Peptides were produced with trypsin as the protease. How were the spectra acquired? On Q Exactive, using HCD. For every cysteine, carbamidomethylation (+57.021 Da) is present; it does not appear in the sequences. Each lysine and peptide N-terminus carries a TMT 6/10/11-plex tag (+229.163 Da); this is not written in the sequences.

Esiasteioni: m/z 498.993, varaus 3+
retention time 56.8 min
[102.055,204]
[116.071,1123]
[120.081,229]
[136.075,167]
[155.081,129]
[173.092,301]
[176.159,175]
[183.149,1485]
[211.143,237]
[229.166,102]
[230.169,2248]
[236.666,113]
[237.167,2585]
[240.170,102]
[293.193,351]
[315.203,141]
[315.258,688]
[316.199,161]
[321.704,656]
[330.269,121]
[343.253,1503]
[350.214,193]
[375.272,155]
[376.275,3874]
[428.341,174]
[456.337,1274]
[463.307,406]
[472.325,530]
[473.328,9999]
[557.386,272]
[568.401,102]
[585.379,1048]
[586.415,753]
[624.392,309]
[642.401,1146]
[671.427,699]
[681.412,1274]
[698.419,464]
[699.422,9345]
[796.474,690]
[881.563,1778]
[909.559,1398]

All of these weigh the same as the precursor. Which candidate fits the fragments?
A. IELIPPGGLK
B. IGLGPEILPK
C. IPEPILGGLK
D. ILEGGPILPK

D. Matched b and y ions stand at 3 for A, 8 for B, 2 for C and 11 for D.

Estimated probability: 0.99
Interpreted peaks:
102.055 E immonium
155.081 internal-GP
183.149 internal-PI-CO
211.143 internal-PI
230.169 whole tag
237.167 y2++
315.258 a1
343.253 b1
376.275 y1
428.341 a2
456.337 b2
473.328 y2
557.386 a3
568.401 y3-H2O
585.379 b3
586.415 y3
624.392 b4-H2O
642.401 b4
671.427 a5
681.412 b5-H2O
699.422 b5
796.474 b6
881.563 a7
909.559 b7